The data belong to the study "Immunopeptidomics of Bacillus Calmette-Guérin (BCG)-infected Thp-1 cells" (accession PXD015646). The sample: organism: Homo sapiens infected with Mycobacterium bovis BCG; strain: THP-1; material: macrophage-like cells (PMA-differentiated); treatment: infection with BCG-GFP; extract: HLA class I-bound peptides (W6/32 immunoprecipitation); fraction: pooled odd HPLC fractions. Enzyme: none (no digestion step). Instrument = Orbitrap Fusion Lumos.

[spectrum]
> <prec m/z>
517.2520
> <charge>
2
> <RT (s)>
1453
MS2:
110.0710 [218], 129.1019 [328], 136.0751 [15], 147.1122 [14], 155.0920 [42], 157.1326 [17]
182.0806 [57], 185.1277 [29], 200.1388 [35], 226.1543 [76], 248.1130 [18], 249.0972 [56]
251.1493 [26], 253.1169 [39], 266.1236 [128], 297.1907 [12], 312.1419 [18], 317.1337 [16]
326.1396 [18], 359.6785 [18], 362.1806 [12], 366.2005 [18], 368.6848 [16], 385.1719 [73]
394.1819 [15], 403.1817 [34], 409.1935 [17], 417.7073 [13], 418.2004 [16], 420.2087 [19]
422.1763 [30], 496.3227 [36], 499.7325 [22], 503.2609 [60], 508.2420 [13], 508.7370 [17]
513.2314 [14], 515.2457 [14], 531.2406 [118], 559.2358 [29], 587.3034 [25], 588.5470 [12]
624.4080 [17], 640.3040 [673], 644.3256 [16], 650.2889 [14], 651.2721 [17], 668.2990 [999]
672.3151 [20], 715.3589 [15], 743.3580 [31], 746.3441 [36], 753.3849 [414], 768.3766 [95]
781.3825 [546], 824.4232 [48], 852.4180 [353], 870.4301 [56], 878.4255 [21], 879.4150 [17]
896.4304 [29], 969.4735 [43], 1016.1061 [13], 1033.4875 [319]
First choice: HQHQHLAY [99%]
Elemental formula: C46H64N16O12
Error: +0.5 ppm
From protein: Immediate early response gene 5-like protein (IER5L, Q5T953)
Position in protein: 70-77
Residues whose order the peaks leave open: none
Interpreted peaks: 110.0710 -> Imm-H; 136.0751 -> Imm-Y; 157.1326 -> int(LA-CO); 182.0806 -> y1; 185.1277 -> int(LA); 248.1130 -> b2-H2O; 249.0972 -> b2-NH3; 251.1493 -> int(HL); 253.1169 -> y2; 266.1236 -> b2; 326.1396 -> b5-NH3^2; 366.2005 -> y3; 385.1719 -> b3-H2O; 394.1819 -> int(QHQ); 403.1817 -> b3; 417.7073 -> b7-H2O^2; 418.2004 -> b7-NH3^2; 503.2609 -> y4; 508.2420 -> prec-H2O^2; 508.7370 -> prec-NH3^2; 513.2314 -> b4-H2O; 531.2406 -> b4; 640.3040 -> a5; 650.2889 -> b5-H2O; 651.2721 -> b5-NH3; 668.2990 -> b5; 753.3849 -> a6; 768.3766 -> y6; 781.3825 -> b6; 824.4232 -> a7; 852.4180 -> b7; 879.4150 -> y7-NH3; 896.4304 -> y7; 1033.4875 -> prec